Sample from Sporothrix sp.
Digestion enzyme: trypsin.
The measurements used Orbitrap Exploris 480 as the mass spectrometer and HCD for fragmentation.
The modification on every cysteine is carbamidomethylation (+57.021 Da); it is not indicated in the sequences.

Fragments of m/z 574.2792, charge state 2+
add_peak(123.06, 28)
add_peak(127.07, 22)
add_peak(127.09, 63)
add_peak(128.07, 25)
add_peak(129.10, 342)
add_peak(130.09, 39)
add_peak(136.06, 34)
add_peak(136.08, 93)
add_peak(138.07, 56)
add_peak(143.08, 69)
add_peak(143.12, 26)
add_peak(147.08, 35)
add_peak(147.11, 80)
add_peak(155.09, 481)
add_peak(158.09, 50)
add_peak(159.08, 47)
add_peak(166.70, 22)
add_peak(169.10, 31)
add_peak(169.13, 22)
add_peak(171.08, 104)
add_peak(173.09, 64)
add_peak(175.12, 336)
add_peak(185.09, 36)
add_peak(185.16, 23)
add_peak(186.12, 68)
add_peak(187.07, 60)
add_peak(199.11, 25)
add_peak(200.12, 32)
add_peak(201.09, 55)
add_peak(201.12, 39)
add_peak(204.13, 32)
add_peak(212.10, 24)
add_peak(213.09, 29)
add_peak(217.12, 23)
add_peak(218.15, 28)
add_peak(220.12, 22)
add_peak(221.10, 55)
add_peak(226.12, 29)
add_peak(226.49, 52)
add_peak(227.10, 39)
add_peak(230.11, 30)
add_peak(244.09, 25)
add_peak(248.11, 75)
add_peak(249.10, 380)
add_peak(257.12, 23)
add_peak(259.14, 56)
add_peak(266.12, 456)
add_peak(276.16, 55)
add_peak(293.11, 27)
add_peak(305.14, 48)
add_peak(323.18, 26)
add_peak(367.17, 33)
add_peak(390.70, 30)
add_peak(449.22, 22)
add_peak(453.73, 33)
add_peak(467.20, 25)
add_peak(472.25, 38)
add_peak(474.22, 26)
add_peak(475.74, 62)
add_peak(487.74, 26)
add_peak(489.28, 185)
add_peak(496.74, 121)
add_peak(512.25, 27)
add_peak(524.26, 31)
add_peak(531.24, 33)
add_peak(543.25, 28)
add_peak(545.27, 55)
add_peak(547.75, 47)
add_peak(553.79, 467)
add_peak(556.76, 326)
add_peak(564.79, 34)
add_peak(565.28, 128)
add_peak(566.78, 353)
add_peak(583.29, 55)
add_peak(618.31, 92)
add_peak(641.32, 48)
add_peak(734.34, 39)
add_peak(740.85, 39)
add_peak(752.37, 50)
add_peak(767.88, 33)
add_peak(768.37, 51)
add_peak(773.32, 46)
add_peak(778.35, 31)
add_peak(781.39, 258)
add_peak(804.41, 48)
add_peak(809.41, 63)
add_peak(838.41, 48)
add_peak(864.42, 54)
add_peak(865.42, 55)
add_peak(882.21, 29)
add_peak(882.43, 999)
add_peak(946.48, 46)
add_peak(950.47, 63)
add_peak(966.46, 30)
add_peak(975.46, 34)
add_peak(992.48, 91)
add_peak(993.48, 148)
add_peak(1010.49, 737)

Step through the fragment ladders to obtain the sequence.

The neutral mass of the precursor (m/z 574.2792, 2+) is 1146.544 Da.

y series, reading in from the C-terminus, initial value water plus a proton (19.018):
y1 175.12: +156.10 = R
y2 276.16: +101.04 = T
y4 489.28: +213.12 = maybe G + R, or N + V; order not shown
y5 618.31: +129.03 = E
y6 781.39: +163.08 = Y
y7 882.43: +101.04 = T
y8 1010.49: +128.06 = Q
Last y ion to MH+: 137.06 = H

Series: b; read from: N-terminus; start: a proton (1.007):
b2 266.12: +265.11 = maybe H + Q; order not shown
b3 367.17: +101.05 = T
b 773.32: +406.15 = residues left unassigned
Subtract the last b ion from the whole peptide (MH+, less water): 356.22 = residues left unassigned

Across the two ladders, b 773.32 to the complement of y 489.28: 114.04 = N
Across the two ladders, b 773.32 to the complement of y 276.16: 99.08 = V

The matching peptide is HQTYENVTR; 1146.542 Da is its calculated mass.

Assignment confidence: confident
Fragment assignments: 136.08 is immonium Y, 158.09 is y1-17, 175.12 is y1, 201.12 is internal VT, 212.10 is internal QT-18, 230.11 is internal QT, 244.09 is internal EN, 248.11 is b2-18, 249.10 is b2-17, 259.14 is y2-17, 266.12 is b2, 276.16 is y2, 293.11 is internal YE, 367.17 is b3, 472.25 is y4-17, 489.28 is y4, 496.74 is y8-18(2+), 565.28 is p-18(2+), 618.31 is y5, 773.32 is b6, 781.39 is y6, 864.42 is y7-18, 865.42 is y7-17, 882.43 is y7, 992.48 is y8-18, 1010.49 is y8